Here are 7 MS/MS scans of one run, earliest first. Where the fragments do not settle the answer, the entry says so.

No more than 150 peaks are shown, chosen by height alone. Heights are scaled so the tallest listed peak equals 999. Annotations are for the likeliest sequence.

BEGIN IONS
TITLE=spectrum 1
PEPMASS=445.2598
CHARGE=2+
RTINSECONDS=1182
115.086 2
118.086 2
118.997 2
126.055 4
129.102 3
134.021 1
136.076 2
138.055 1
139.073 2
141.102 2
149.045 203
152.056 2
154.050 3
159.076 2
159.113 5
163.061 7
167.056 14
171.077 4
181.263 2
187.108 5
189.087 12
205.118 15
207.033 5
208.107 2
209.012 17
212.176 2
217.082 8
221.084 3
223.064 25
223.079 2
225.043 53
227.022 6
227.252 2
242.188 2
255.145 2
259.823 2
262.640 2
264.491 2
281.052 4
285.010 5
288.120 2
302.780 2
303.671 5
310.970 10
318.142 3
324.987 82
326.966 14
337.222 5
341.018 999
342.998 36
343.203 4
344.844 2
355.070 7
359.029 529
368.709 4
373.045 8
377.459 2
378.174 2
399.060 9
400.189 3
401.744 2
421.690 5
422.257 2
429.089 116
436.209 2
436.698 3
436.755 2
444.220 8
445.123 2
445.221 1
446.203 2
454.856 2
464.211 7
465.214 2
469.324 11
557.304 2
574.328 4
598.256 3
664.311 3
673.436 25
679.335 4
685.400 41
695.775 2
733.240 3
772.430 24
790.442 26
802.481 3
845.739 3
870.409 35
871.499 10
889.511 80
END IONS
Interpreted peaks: 118.086 -> y1+ +V, 205.118 -> y2+ +S, 673.436 -> y6+, 337.222 -> y6++, 802.481 -> y7+ +E, 401.744 -> y7++, 217.082 -> b2+ +SE, 288.120 -> b3+ +A, 557.304 -> b5+ +RL, 685.400 -> b6+ +K, 343.203 -> b6++, 772.430 -> b7+ +S, 187.108 -> y2-H2O+, 189.087 -> a2+, 889.511 -> p+
What it could be:
- SEARLKSV | 0.90
PTMs: none
Formula: C37H68N12O13
Monoisotopic mass: 888.5029 Da
Intensity explained: 9%
Taxon: Homo sapiens

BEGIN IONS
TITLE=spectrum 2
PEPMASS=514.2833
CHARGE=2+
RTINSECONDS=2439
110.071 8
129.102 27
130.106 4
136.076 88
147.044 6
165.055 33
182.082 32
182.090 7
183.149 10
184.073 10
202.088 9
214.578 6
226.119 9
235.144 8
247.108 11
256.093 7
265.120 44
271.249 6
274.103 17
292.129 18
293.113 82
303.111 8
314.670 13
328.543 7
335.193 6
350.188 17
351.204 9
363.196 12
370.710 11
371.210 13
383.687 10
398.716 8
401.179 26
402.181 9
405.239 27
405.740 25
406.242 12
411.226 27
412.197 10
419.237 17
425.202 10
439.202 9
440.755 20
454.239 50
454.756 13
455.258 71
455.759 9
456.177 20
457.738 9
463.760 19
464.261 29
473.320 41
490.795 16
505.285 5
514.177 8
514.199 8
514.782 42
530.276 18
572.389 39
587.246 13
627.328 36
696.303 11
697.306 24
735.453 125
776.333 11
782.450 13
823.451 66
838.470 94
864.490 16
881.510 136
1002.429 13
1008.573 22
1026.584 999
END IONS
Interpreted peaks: 473.320 -> y4+, 572.389 -> y5+ +V, 735.453 -> y6+ +Y, 864.490 -> y7+ +E, 293.113 -> b2+ +YE, 456.177 -> b3+ +Y, 265.120 -> a2+, 136.076 -> Y immonium
What it could be:
- YEYVGKRI | 0.99
PTMs: none
Formula: C48H74N12O13
Monoisotopic mass: 1026.5498 Da
Intensity explained: 17%
Taxon: Homo sapiens

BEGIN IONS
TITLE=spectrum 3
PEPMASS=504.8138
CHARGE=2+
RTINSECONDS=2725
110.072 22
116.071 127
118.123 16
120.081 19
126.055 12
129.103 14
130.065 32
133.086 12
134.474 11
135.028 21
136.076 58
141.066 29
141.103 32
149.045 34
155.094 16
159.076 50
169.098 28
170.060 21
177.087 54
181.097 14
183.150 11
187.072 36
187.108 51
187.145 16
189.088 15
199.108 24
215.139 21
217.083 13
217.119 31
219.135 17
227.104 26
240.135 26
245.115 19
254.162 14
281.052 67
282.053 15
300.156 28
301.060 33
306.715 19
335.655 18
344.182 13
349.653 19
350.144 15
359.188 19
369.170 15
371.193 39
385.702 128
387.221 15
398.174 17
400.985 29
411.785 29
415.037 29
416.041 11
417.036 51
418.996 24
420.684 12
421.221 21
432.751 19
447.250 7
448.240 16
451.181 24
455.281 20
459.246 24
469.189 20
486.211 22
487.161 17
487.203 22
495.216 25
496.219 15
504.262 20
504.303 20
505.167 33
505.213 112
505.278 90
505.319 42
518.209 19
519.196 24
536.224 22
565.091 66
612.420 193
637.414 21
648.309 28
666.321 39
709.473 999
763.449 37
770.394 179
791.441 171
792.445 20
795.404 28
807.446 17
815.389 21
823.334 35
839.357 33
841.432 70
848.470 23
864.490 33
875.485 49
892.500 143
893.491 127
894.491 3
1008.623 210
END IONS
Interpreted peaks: 612.420 -> y5+, 306.715 -> y5++, 709.473 -> y6+ +P, 411.785 -> y7++ +L, 187.072 -> b2+ +GE, 300.156 -> b3+ +L, 763.449 -> b7+, 159.076 -> a2+, 1008.623 -> p+
What it could be:
- GELPPIRKV | 0.60

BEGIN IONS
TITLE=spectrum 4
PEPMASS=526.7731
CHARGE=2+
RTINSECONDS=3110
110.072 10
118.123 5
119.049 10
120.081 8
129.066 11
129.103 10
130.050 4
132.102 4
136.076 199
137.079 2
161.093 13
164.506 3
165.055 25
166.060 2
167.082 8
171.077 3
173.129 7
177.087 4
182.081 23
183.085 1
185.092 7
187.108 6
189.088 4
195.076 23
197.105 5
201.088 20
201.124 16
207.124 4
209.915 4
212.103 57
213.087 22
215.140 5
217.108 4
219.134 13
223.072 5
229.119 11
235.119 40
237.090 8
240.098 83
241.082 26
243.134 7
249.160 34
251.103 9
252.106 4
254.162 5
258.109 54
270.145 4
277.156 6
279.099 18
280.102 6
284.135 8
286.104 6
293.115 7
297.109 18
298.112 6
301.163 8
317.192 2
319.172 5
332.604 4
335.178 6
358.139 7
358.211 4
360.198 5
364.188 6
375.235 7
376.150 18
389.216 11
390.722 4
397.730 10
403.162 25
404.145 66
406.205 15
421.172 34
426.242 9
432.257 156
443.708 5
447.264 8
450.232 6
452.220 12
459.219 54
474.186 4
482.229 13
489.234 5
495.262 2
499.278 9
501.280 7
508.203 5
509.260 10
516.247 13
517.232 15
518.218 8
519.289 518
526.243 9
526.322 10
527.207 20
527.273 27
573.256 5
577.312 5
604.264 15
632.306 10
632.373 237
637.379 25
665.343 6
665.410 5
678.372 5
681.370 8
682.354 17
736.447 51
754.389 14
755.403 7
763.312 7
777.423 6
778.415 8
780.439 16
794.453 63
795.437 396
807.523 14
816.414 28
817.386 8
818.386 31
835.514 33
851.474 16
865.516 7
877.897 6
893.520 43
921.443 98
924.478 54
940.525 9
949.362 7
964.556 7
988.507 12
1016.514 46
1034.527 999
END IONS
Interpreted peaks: 132.102 -> y1+ +I, 219.134 -> y2+ +S, 375.235 -> y3+ +R, 432.257 -> y4+ +G, 519.289 -> y5+ +S, 632.373 -> y6+ +L, 795.437 -> y7+ +Y, 924.478 -> y8+ +E, 258.109 -> b2+ +QE, 421.172 -> b3+ +Y, 921.443 -> b8+, 201.124 -> y2-H2O+, 358.211 -> y3-NH3+, 501.280 -> y5-H2O+, 777.423 -> y7-H2O+, 778.415 -> y7-NH3+, 389.216 -> y7-H2O++, 240.098 -> b2-H2O+, 241.082 -> b2-NH3+, 403.162 -> b3-H2O+, 404.145 -> b3-NH3+, 516.247 -> b4-H2O+, 517.232 -> b4-NH3+, 604.264 -> b5-NH3+, 817.386 -> b7-NH3+, 452.220 -> b8-H2O++, 249.160 -> internal YL-CO, 277.156 -> internal YL, 293.115 -> internal EY, 301.163 -> internal SGR, 364.188 -> internal YLS, 136.076 -> Y immonium, 137.079 -> Y immonium isotope
What it could be:
- QEYLSGRSI | 0.99
PTMs: none
Formula: C45H73N13O16
Monoisotopic mass: 1051.5298 Da
Intensity explained: 49%
Taxon: Homo sapiens

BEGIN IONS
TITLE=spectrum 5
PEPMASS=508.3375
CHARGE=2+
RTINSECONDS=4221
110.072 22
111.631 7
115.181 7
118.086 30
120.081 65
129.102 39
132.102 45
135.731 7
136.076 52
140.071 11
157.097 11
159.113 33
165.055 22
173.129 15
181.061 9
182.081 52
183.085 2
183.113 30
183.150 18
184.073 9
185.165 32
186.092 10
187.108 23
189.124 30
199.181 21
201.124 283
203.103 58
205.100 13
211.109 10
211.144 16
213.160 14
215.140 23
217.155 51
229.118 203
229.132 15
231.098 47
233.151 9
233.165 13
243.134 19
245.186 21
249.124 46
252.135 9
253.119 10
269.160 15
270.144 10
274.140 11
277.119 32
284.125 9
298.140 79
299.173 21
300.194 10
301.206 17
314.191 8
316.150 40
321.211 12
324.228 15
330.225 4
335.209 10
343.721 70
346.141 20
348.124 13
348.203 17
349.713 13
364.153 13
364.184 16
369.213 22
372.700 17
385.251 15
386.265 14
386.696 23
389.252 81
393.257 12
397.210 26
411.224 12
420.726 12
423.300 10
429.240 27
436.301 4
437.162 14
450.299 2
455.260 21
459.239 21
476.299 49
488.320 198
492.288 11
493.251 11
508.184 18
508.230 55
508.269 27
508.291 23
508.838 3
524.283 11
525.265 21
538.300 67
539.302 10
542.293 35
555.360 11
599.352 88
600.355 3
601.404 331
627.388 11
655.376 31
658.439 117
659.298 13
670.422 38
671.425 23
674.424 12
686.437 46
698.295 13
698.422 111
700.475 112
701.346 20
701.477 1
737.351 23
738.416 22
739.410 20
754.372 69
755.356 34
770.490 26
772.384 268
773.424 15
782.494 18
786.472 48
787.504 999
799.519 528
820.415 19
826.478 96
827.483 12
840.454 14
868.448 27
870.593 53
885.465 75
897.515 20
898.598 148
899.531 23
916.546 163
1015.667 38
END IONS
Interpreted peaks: 118.086 -> y1+ +V, 217.155 -> y2+ +V, 476.299 -> b4+, 686.437 -> b6+ +PL, 343.721 -> b6++, 799.519 -> b7+ +L, 335.209 -> b6-NH3++, 782.494 -> b7-NH3+, 658.439 -> a6+, 1015.667 -> p+, 110.072 -> H immonium
What it could be:
- KPLHPLLVV | 0.90
PTMs: none
Formula: C50H86N12O10
Monoisotopic mass: 1014.6590 Da
Intensity explained: 15%
Taxon: Homo sapiens
Looks chimeric with: VESVLVRTI [z=2] - 132.102 -> y1+, 229.118 -> b2+, 233.151 -> y2+, 316.150 -> b3+, 389.252 -> y3+, 488.320 -> y4+, 601.404 -> y5+, 700.475 -> y6+, 787.504 -> y7+, 916.546 -> y8+

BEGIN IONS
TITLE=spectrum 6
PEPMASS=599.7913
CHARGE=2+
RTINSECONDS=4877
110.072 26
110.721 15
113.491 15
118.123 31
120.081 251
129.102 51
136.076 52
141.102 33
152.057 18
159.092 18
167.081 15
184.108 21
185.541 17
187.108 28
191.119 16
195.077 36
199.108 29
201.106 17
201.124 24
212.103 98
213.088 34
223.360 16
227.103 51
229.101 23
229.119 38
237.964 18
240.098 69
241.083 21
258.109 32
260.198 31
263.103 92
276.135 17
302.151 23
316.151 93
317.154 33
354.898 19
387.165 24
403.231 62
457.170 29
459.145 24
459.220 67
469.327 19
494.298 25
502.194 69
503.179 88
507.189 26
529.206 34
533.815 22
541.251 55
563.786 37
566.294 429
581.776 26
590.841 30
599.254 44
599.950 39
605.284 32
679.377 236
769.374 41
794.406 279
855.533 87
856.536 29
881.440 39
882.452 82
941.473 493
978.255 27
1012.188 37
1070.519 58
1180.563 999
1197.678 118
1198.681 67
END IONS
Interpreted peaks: 403.231 -> y3+ +REV, 566.294 -> y4+ +Y, 679.377 -> y5+ +I, 794.406 -> y6+ +D, 941.473 -> y7+ +F, 1070.519 -> y8+ +E, 258.109 -> b2+ +QE, 541.251 -> b8++, 229.119 -> y2-H2O+, 240.098 -> b2-H2O+, 241.083 -> b2-NH3+, 387.165 -> b3-H2O+, 502.194 -> b4-H2O+, 503.179 -> b4-NH3+, 263.103 -> internal FD, 120.081 -> F immonium, 136.076 -> Y immonium
What it could be:
- QEFDIYREV | 0.99
PTMs: none
Formula: C54H79N13O18
Monoisotopic mass: 1197.5666 Da
Intensity explained: 45%
Taxon: Homo sapiens

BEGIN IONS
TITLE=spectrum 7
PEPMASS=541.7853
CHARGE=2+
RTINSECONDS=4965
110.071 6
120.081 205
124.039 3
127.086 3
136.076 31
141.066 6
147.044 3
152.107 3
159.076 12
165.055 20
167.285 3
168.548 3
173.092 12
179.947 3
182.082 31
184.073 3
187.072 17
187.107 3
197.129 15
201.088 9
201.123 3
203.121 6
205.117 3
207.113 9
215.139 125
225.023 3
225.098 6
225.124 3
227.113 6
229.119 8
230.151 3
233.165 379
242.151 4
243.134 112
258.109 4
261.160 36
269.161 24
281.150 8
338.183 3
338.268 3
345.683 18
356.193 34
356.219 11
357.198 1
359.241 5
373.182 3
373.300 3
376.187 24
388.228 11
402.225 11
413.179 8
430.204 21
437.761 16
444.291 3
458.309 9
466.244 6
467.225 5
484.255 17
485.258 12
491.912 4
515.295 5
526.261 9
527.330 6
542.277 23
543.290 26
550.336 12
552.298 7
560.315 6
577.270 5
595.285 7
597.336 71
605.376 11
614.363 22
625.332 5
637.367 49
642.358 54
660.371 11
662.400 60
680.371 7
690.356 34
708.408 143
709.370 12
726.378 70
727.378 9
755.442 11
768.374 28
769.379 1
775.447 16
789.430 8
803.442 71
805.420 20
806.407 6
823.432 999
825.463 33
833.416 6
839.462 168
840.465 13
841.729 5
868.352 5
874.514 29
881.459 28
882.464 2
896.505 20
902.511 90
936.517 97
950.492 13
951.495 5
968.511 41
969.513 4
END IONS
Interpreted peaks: 359.241 -> y3+ +ARI, 458.309 -> y4+ +V, 605.376 -> y5+ +F, 662.400 -> y6+ +G, 825.463 -> y7+ +Y, 896.505 -> y8+ +A, 187.072 -> b2+ +GE, 258.109 -> b3+ +A, 159.076 -> a2+, 120.081 -> F immonium, 136.076 -> Y immonium
What it could be:
- GEAYGFVARI | 0.60
Looks chimeric with: FIDASRLVY [z=2] - 182.082 -> y1+, 261.160 -> b2+, 281.150 -> y2+, 376.187 -> b3+, 550.336 -> y4+, 637.367 -> y5+, 690.356 -> b6+, 708.408 -> y6+, 803.442 -> b7+, 823.432 -> y7+, 902.511 -> b8+, 936.517 -> y8+

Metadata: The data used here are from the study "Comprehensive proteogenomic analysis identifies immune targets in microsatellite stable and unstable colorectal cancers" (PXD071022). The sample material stems from Homo sapiens. The samples were not digested with a protease. Instrument | Orbitrap Ascend.